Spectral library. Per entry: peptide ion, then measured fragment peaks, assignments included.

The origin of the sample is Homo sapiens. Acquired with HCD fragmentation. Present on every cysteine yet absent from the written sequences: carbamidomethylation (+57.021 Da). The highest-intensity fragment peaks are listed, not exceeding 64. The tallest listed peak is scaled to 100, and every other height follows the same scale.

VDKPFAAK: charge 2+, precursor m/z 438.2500
120.08   2 "imm. F"
129.10   69 "y1-H2O"
130.09   14 "y1-NH3"
141.10   1
143.12   2
147.11   17 "y1"
169.10   15
175.12   2
184.11   2
187.11   9 "a2"
198.12   2
200.14   3 "y2-H2O"
201.12   1 "y2-NH3"
209.09   6
215.10   7 "b2"
217.13   14 "PF-CO internal"
218.15   11 "y2"
226.12   28
226.16   2 "KP internal"
244.13   12 "DK internal"
245.13   20 "PF internal"
246.16   5
288.20   2
289.19   18 "y3"
290.15   2 "FAA internal"
297.19   2
316.17   40 "PFA internal"
322.69   6 "y6-NH3++"
325.19   2 "b3-H2O"
331.21   10 "y6++"
355.21   3
359.21   8
379.72   2 "y7-H2O++"
380.21   1 "y7-NH3++"
387.20   25 "PFAA internal"
388.72   7 "y7++"
405.22   7
414.24   1
429.25   3 "parent-H2O++"
436.26   12 "y4"
444.26   4 "KPFA internal"
498.28   1
515.30   14
533.31   100 "y5"
542.27   2
543.30   1
559.29   2
595.29   3
613.30   2
630.33   4
643.40   6
648.34   2
658.36   3 "b6"
661.41   23 "y6"
666.33   2
758.43   2 "y7-H2O"
776.43   25 "y7"
Confidence in the match: 90%

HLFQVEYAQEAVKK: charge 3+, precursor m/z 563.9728
110.07   51 "imm. H"
120.08   11 "imm. F"
129.10   37 "y1-H2O"
130.09   9 "y1-NH3"
136.08   93 "imm. Y"
147.11   18 "y1"
178.13   11
223.16   81
229.12   7 "VE internal"
251.15   100 "b2"
270.18   7
275.21   15 "y2"
276.13   9 "FQ internal"
329.19   6
338.18   18
339.68   11
368.19   32
380.21   11 "b3-H2O"
398.22   7 "b3"
405.22   7
415.25   7
421.26   13
445.31   15 "y4"
462.22   6
466.28   57
468.76   11 "y8++"
505.74   13
520.33   54
526.28   49 "b4"
550.26   7 "b9-NH3++"
574.36   24 "y5"
581.31   11
607.28   12
625.35   44 "b5"
636.80   7
662.32   6
678.36   38
683.39   19
684.41   11 "y6-H2O"
685.39   17 "y6-NH3"
686.36   9
702.42   23 "y6"
720.39   17 "y12++"
721.86   40
735.38   63
754.39   61 "b6"
773.45   37 "y7"
776.92   8 "y13++"
778.40   9
785.42   12
793.41   10
809.43   10
827.44   50
866.42   12
876.46   7
917.45   17 "b7"
923.44   22
936.52   36 "y8"
958.48   12
988.49   7 "b8"
1010.47   23
1065.57   13 "y9"
1066.55   6
1173.54   10
Confidence in the match: 99%

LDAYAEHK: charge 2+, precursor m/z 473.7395
110.07   35 "imm. H"
120.08   6
129.10   37 "y1-H2O"
130.09   20 "y1-NH3"
136.08   34 "imm. Y"
147.11   39 "y1"
156.08   6
157.13   18
158.09   4
159.08   6
171.15   10
173.13   38
175.12   24
183.11   39
187.14   5
197.13   4
199.18   5
200.14   8
201.12   68 "a2"
201.14   4
207.11   16 "AY-CO internal"
215.14   6
229.12   91 "b2"
235.11   4 "AY internal"
249.10   4 "EH-H2O internal"
262.15   4
266.16   23 "y2-H2O"
267.11   5 "EH internal"
284.17   54 "y2"
299.14   20
300.15   17 "b3"
310.18   12
324.16   6 "y5++"
338.15   11 "AEH internal"
350.13   4 "DAY internal"
359.68   20 "y6++"
395.21   6 "y3-H2O"
413.22   13 "y3"
417.20   14
464.96   42
465.95   9
466.25   4 "y4-H2O"
484.25   65 "y4"
501.21   5 "YAEH internal"
504.28   5
531.33   20
544.26   5
572.25   15
618.32   12
629.31   5 "y5-H2O"
647.32   58 "y5"
660.37   4
687.28   6
700.34   5 "y6-H2O"
703.39   9
705.29   5
716.40   4
717.40   6
718.35   100 "y6"
747.40   52
772.35   4
815.37   9 "y7-H2O"
832.42   5
833.38   88 "y7"
Confidence in the match: 99%